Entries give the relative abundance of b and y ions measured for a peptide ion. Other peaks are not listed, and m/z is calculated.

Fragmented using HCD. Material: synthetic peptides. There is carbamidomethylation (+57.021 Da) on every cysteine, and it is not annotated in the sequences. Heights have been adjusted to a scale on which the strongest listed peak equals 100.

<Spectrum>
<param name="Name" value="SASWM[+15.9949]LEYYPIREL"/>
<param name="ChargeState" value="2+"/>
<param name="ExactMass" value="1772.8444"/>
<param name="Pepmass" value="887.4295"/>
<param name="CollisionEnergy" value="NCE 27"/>
<mz>159.076 246.108 417.246 432.188 530.330 579.223 627.382 671.839 692.307 757.361 764.879 790.446 821.350 821.882 953.509 984.413 1082.552 1147.476 1195.636 1342.671 1528.750 1615.782</mz>
<height>4 2 18 4 3 8 100 2 5 4 7 45 5 1 42 6 40 6 38 19 2 2</height>
<annotation>"b2" "b3" "y3" "b4" "y4" "b5" "y5" "y10^2" "b6" "b12^2" "y11^2" "y6" "b7" "b13^2" "y7" "b8" "y8" "b9" "y9" "y10" "y11" "y12"</annotation>
</Spectrum>

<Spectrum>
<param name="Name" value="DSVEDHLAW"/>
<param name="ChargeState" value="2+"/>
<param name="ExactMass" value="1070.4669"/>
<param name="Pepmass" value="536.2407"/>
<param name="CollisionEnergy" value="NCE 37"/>
<mz>203.066 205.097 276.134 302.135 321.156 389.218 431.177 435.211 526.277 546.204 641.304 683.263 770.347 796.347 867.384 869.415</mz>
<height>49 100 18 3 2 2 1 2 11 2 9 44 19 16 6 6</height>
<annotation>"b2" "y1" "y2" "b3" "y5^2" "y3" "b4" "y7^2" "y4" "b5" "y5" "b6" "y6" "b7" "b8" "y7"</annotation>
</Spectrum>

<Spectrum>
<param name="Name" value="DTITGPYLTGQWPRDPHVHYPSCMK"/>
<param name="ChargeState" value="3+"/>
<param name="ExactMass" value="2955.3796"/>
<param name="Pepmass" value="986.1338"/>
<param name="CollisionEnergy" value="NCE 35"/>
<mz>147.113 217.082 278.153 330.166 431.214 438.184 461.699 488.235 525.216 579.763 622.269 628.289 785.332 812.380 905.419 922.391 997.959 1021.459 1048.483 1105.025 1158.518 1235.083 1255.571 1263.594 1314.118</mz>
<height>8 31 7 5 8 12 2 3 9 5 100 20 33 6 4 22 7 8 13 8 2 4 20 11 7</height>
<annotation>"y1" "b2" "y2" "b3" "b4" "y3" "y7^2" "b5" "y4" "y9^2" "y5" "y10^2" "y6" "y13^2" "y14^2" "y7" "y16^2" "y8" "y17^2" "y18^2" "y9" "y20^2" "y10" "y21^2" "y22^2"</annotation>
</Spectrum>

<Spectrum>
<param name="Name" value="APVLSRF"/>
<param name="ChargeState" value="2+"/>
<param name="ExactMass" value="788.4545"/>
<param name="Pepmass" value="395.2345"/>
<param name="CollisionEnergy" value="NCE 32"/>
<mz>166.086 169.097 268.166 322.187 359.716 409.219 522.303 621.372 718.425</mz>
<height>3 23 3 4 22 21 100 92 15</height>
<annotation>"y1" "b2" "b3" "y2" "y6^2" "y3" "y4" "y5" "y6"</annotation>
</Spectrum>

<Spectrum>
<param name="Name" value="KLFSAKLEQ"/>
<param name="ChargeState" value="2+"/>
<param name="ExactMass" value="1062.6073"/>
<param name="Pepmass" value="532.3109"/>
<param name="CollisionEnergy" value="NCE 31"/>
<mz>242.186 389.255 517.298 547.324 588.335 675.367 822.436 935.520</mz>
<height>22 16 22 29 18 36 100 40</height>
<annotation>"b2" "b3" "y4" "b5" "y5" "y6" "y7" "y8"</annotation>
</Spectrum>

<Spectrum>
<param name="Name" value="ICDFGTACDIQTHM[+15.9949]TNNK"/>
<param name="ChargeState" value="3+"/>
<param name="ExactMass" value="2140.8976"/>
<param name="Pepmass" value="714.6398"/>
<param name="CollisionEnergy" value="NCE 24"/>
<mz>147.113 261.156 274.122 375.199 389.149 476.246 536.217 551.769 609.283 623.282 689.298 724.816 760.341 765.324 775.340 803.851 861.388 877.385 934.899 989.447 1014.914 1102.531</mz>
<height>3 2 36 1 21 3 5 4 2 4 8 14 3 2 8 43 6 36 100 5 36 2</height>
<annotation>"y1" "y2" "b2" "y3" "b3" "y4" "b4" "y9^2" "y10^2" "y5" "y11^2" "y12^2" "y6" "b7" "y13^2" "y14^2" "y7" "y15^2" "y16^2" "y8" "y17^2" "y9"</annotation>
</Spectrum>